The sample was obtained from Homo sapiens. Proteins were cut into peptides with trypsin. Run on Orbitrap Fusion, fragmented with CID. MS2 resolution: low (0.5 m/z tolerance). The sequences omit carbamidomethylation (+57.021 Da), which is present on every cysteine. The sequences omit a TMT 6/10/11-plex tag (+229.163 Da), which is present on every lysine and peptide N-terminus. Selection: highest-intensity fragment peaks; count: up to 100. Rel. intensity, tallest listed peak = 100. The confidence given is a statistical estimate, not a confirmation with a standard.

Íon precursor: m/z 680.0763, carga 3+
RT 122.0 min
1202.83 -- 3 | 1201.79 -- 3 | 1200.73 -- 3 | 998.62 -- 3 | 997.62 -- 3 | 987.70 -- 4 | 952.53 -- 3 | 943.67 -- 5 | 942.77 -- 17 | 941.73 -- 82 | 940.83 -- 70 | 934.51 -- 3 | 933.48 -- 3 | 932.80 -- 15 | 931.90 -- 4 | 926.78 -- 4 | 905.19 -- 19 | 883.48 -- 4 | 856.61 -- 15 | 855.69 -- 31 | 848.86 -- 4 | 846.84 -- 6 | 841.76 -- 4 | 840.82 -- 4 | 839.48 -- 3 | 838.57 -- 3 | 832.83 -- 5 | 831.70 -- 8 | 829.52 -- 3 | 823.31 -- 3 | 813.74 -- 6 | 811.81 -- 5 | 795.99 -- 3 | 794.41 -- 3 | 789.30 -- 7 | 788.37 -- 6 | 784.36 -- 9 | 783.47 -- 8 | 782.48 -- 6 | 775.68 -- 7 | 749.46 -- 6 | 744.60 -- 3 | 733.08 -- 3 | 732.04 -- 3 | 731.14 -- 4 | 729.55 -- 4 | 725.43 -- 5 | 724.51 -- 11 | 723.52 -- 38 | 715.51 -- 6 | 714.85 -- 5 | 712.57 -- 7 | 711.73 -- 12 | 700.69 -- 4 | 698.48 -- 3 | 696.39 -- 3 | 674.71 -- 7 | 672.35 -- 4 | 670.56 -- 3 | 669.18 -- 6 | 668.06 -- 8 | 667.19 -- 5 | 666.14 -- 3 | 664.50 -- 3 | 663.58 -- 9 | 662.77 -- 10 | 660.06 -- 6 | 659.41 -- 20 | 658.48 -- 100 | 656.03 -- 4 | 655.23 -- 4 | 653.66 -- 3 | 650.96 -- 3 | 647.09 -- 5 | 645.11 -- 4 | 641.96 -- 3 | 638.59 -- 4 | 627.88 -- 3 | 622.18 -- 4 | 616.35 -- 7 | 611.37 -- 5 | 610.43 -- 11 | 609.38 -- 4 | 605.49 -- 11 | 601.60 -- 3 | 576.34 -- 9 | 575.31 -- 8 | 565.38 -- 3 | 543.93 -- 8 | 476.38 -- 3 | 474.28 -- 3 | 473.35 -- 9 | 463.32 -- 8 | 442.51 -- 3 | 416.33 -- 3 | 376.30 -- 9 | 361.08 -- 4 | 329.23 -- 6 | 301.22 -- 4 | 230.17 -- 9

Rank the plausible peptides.
VSAEIKNDLFSK
Est. probability: 99%

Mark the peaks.
b8++ = 658.48, y4+ = 723.52, y11++ = 855.69, y3+ = 610.43, y4+ iso1 = 724.51, y1+ = 376.30, y2+ = 463.32, b4+ = 616.35, b1+ = 329.23, y3+ iso1 = 611.37, b5+ = 729.55, y6+ = 952.53, b7+ = 1200.73, y5+ = 838.57, b2+ = 416.33

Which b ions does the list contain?
b1, b2, b4, b5, b7 and b8.

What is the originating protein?
SH3 domain-binding protein 4 (SH3BP4, Q9P0V3), residues 397 to 408.